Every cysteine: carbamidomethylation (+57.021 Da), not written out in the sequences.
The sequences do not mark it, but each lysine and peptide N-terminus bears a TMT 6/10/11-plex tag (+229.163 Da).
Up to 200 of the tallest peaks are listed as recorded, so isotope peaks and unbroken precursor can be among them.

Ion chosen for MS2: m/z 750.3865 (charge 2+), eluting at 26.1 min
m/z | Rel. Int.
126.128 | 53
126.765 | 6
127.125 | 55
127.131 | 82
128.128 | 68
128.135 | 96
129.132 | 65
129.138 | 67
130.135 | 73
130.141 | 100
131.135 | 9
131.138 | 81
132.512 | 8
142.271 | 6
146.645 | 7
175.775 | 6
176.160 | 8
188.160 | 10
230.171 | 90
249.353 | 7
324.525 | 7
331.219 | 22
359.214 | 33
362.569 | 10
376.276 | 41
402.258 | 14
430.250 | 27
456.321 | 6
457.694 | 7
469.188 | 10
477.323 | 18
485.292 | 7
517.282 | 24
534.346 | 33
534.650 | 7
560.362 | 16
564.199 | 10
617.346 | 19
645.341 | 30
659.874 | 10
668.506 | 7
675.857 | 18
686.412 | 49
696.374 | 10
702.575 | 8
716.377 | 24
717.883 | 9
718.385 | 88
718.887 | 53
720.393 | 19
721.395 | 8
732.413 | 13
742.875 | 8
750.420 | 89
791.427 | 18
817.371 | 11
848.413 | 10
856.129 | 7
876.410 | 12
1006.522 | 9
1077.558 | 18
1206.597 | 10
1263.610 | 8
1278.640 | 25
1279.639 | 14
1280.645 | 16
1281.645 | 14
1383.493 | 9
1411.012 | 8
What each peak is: 376.276: y1 +K, 477.323: y2 +T, 359.214: b1 +E, 430.250: b2 +A, 517.282: b3 +S, 645.341: b4 +Q, 716.377: b5 +A, 876.410: b6 +C, 560.362: y3-CH4SO, 720.393: y4-CH4SO, 791.427: y5-CH4SO, 1006.522: y7-CH4SO, 1077.558: y8-CH4SO, 331.219: a1, 402.258: a2, 617.346: a4, 848.413: a6, 718.385: parent-CH4SO++, 230.171: cleaved tag, 126.128: tag reporter, 127.125: tag reporter, 127.131: tag reporter, 128.128: tag reporter, 128.135: tag reporter, 129.132: tag reporter, 129.138: tag reporter, 130.135: tag reporter, 130.141: tag reporter, 131.135: tag reporter, 131.138: tag reporter, 718.887: parent-CH4SO++ iso1, 721.395: y4-CH4SO iso1
Candidate: EASQACM[Oxidation]TK
Match probability: 99%
PTMs: oxidation on M7 | Monoisotopic mass: 1498.7525 Da | Error: +3.9 ppm | Explained intensity: 73% | Bonds covered: 8 of 8 | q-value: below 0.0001 | Measured neutral mass: 1498.758 Da

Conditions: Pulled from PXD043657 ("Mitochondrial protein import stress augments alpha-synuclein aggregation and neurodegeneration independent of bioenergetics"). Organism(s): Mus musculus. Conditions of this sample: material: spinal cord, Triton X-100 insoluble fraction; extract: 0.5% Triton X-100 insoluble fraction. For digestion, trypsin was used. Acquisition instrument: Orbitrap Fusion Lumos.